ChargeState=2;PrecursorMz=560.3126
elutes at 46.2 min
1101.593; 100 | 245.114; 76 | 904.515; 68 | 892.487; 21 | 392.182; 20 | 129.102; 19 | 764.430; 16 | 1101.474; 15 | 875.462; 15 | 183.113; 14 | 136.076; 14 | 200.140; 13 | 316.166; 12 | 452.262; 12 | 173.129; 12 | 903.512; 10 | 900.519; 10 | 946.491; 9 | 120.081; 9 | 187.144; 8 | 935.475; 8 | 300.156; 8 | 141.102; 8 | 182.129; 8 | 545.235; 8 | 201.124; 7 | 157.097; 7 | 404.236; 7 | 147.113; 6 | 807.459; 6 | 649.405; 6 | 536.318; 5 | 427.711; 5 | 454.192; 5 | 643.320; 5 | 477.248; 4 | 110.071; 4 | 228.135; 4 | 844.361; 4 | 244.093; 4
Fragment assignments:
m/z 120.081: Imm-F
m/z 129.102: y1-H2O
m/z 147.113: y1
m/z 200.140: a2
m/z 228.135: b2
m/z 454.192: b4-NH3
m/z 536.318: y4
m/z 649.405: y5
m/z 764.430: y6
m/z 875.462: y7-NH3
m/z 892.487: y7
ID: QVQDLFNKK
Match confidence: confident
Also possible: none
Mods: none
Molecular formula: C50H82N14O15
Monoisotopic mass: 1118.6084 Da
Bond coverage: 5 of 8
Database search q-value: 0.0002
Observed mass: 1118.611 Da
Stretches of unproven order: Q1-V2, F6-K8

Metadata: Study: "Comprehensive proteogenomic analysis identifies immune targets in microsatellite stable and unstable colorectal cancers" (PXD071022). The biological material was derived from Homo sapiens. The sample: material: primary tumor tissue (colon); clinical group: colorectal adenocarcinoma; extract: HLA class I peptides (W6/32 immunoprecipitation). The workflow contained no protease digestion step. The peptides were measured on Orbitrap Ascend.